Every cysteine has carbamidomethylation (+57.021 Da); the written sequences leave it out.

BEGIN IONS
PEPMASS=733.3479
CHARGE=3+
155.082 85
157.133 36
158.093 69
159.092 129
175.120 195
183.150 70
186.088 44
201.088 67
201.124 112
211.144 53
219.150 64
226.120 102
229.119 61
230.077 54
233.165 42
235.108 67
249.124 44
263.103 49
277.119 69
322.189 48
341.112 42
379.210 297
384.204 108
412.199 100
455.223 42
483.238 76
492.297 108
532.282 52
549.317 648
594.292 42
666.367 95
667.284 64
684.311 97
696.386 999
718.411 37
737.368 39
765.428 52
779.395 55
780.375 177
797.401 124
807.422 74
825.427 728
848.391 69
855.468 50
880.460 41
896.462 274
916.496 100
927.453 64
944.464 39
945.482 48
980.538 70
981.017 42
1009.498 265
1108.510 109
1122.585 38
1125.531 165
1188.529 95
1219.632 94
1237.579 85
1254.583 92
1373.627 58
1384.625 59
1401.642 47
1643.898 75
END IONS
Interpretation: GPAWANSLFEDNAEFGLGFR
Est. probability: 99%
PTMs: none | Chemical formula: C101H140N26O30 | Share of listed intensity explained: 76% | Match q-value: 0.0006 | Measured neutral mass: 2197.022 Da | Order not shown by the fragments: G1-P2, N6-S7
Ion assignments:
155.082  b(2)
158.093  y(1)-NH3
159.092  immonium W
175.120  y(1)
186.088  int. AN
201.088  int. AE
201.124  int. SL
226.120  b(3)
230.077  int. DN
249.124  int. FE-CO
277.119  int. FE
322.189  y(2)
379.210  y(3)
384.204  a(4)
412.199  b(4)
483.238  b(5)
492.297  y(4)
532.282  y(5)-NH3
549.317  y(5)
667.284  b(7)-NH3
684.311  b(7)
696.386  y(6)
779.395  b(8)-H2O
780.375  b(8)-NH3
797.401  b(8)
807.422  y(7)-H2O
825.427  y(7)
896.462  y(8)
927.453  b(9)-NH3
944.464  b(9)
1108.510  y(10)-NH3
1125.531  y(10)
1188.529  b(11)
1254.583  y(11)
1373.627  b(13)
1384.625  y(12)-NH3
1401.642  y(12)

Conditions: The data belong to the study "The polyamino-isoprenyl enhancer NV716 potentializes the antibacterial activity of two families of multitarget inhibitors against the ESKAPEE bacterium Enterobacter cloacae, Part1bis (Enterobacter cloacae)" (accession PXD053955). Source organism: Enterobacter cloacae. Sample details: strain: ATCC 23355; material: cell lysate; extract: streptavidin enrichment of click-labelled proteins. The protease here was trypsin. The mass spectrometer used for acquisition was Q Exactive Plus. The software merged each recognised isotope cluster into one peak at charge 1.